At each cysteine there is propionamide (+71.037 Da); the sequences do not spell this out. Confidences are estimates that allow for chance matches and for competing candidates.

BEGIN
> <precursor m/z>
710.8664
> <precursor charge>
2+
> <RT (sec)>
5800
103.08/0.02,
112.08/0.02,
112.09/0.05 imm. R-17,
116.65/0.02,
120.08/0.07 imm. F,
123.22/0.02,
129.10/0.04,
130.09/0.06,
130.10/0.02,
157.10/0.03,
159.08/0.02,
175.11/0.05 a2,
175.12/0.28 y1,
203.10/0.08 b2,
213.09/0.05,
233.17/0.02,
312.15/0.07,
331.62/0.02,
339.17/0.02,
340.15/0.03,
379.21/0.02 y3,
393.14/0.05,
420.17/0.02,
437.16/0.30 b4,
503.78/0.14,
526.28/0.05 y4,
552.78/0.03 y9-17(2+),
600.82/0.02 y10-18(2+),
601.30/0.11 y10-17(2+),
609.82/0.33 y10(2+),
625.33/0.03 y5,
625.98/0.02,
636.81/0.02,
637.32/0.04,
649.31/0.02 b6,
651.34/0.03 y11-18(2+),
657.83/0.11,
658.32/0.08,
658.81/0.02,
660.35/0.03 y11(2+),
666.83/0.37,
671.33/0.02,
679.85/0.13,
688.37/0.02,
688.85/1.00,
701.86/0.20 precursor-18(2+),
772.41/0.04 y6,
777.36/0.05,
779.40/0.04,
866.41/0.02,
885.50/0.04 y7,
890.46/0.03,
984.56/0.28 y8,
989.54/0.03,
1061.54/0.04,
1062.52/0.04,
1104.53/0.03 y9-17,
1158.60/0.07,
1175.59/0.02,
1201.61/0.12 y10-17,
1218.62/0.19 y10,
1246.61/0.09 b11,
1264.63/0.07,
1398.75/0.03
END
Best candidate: TTPDVIFVFGFR with a sodium ion in place of a proton (+21.982 Da) (unlocalised)
Confidence in the match: 90%
Next best: -
From protein: Small ribosomal subunit protein eS24 (RPS24, P62847)
Residues: 50-61
Protein's organism: Homo sapiens
Measured neutral mass: 1419.718 Da

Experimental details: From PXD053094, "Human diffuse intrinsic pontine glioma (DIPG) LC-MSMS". The sample was sourced from Homo sapiens. Whole-cell lysates of DIPG cells immunoprecipitated with anti-Flag affinity gel, eluates run on SDS-PAGE, Coomassie-stained bands excised, in-gel digested and analysed by LC-MS/MS on a Q Exactive HF; database search against human UniProt at 1% FDR. Sample details: material: anti-Flag immunoprecipitate from whole-cell lysate; extract: Flag affinity pull-down, SDS-PAGE gel bands. Enzyme used for proteolysis: trypsin. The fragmentation method was HCD, and the measurements were made on Q Exactive HF.